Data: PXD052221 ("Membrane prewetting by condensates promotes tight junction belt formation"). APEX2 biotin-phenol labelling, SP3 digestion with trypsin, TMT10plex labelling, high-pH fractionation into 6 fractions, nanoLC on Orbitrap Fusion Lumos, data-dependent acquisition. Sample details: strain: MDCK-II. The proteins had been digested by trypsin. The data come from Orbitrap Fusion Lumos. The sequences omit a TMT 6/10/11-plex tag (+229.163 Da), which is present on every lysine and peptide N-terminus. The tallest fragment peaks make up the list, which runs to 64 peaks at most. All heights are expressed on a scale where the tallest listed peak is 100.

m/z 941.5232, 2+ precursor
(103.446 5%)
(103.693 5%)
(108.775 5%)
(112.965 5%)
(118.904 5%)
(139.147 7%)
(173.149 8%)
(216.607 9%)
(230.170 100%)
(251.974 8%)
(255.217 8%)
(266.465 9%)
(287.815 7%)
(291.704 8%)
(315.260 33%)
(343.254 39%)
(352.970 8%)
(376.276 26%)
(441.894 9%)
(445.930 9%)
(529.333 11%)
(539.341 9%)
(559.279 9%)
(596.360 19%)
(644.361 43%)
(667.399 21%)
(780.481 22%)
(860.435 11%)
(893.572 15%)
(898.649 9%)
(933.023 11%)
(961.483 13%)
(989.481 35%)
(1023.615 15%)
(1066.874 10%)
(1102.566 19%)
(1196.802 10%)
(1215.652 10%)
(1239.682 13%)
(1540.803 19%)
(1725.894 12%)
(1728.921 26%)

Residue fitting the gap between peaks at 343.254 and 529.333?
The interval measures 186.079 and matches tryptophan (W), residue mass 186.079.

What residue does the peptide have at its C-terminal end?
K, lysine.

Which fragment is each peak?
y1 = 376.276, y2 = 539.341, y3 = 596.360, y4 = 667.399, y5 = 780.481, y6 = 893.572, b1 = 343.254, b2 = 529.333, b3 = 644.361, b5 = 860.435, b6 = 989.481, b7 = 1102.566, b8 = 1215.652, a1 = 315.260, a6 = 961.483, whole tag = 230.170

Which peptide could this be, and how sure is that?
1. IWDSEEILAGYK	very high, 99%